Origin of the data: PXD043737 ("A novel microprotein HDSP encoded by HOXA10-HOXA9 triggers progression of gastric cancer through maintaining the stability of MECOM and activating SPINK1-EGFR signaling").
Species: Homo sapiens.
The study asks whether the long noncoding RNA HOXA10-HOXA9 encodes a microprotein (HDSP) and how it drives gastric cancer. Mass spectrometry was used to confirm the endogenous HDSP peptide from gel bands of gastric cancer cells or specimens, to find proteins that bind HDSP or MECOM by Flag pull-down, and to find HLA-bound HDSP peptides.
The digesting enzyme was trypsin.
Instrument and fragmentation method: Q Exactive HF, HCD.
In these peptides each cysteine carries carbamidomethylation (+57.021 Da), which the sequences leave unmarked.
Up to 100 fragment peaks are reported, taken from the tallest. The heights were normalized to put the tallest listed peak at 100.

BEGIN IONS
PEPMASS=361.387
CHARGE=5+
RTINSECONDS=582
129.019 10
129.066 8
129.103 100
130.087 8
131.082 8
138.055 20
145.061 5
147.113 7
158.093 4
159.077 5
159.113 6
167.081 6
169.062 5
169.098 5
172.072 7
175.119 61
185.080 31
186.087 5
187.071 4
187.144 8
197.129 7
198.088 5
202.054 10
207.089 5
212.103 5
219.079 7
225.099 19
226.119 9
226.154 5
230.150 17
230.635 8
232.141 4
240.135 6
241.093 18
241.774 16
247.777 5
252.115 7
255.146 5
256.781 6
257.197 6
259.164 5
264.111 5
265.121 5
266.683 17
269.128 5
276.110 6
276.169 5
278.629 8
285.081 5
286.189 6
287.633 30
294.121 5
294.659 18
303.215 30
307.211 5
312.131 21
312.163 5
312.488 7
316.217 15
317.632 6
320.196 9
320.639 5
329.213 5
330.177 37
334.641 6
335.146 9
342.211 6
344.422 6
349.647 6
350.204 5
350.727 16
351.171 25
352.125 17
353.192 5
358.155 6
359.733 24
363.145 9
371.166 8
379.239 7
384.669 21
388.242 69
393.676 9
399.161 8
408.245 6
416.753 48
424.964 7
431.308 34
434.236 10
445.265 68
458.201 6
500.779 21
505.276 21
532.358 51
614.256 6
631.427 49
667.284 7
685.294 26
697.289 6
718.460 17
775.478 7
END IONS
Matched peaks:
m/z 175.119: y1
m/z 303.215: y2
m/z 431.308: y3
m/z 532.358: y4
m/z 266.683: y4^2
m/z 631.427: y5
m/z 316.217: y5^2
m/z 718.460: y6
m/z 359.733: y6^2
m/z 775.478: y7
m/z 388.242: y7^2
m/z 259.164: y7^3
m/z 416.753: y8^2
m/z 445.265: y9^2
m/z 159.077: b2
m/z 685.294: b7
m/z 393.676: b8^2
m/z 158.093: y1-17
m/z 286.189: y2-17
m/z 307.211: y5-18^2
m/z 350.727: y6-18^2
m/z 379.239: y7-18^2
m/z 408.245: y8-17^2
m/z 500.779: y10-17^2
m/z 667.284: b7-18
m/z 384.669: b8-18^2
m/z 131.082: a2
m/z 145.061: int. GS
m/z 172.072: int. GGG
m/z 186.087: int. QG
m/z 207.089: int. SH-18
m/z 225.099: int. SH
m/z 230.150: int. TK
m/z 257.197: int. KK
m/z 294.121: int. SSH-18
m/z 312.131: int. SSH
m/z 399.161: int. SSHS
Possible peptides: {"ASSHSSQTQGGGSVTKKR": "99%"}
Explained intensity: 52%; Backbone bonds with an ion: 12 of 17; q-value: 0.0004; Protein: Prelamin-A/C (LMNA, P02545); Protein positions: 402-419